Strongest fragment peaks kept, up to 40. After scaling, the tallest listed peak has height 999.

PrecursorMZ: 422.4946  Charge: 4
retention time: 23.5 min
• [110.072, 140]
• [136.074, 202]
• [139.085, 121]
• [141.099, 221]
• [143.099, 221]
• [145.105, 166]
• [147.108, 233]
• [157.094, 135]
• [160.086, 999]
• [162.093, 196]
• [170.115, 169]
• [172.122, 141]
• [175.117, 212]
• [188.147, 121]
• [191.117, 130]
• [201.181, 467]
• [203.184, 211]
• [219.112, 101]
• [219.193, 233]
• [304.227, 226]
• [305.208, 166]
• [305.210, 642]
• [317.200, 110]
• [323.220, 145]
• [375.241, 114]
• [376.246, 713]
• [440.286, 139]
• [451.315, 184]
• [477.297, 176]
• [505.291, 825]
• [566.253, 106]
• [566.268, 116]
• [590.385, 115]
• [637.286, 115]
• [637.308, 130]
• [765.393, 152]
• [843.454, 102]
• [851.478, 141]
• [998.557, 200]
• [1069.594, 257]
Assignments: 451.32 -> y1, 851.48 -> y4, 998.56 -> y5, 1069.59 -> y6, 376.25 -> b1, 505.29 -> b2, 477.30 -> a2, 590.39 -> a3, 305.21 -> intact tag
Match: [iTRAQ8plex]-AEIAFEDRK[iTRAQ8plex] (confident)
Mods: an iTRAQ 8-plex tag on the N-terminus and an iTRAQ 8-plex tag on K9; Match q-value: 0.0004; From protein: Filamin-C (Flnc, Q8VHX6); Taxon: Mus musculus; Residues whose order the peaks leave open: E6-R8

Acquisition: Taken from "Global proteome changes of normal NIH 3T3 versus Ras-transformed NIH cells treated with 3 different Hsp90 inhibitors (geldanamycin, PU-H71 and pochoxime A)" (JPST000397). The biological source of the sample is Mus musculus. Experimental condition: material: cultured fibroblast cells; time: 24 h treatment; medium: DMEM with 10% fetal bovine serum; mixed in run: normal NIH-3T3 and Ras-transformed NIH-3T3 cells treated with vehicle (DMSO), geldanamycin, PU-H71 or pochoxime A. Proteolysis: trypsin. MS used: TripleTOF 5600.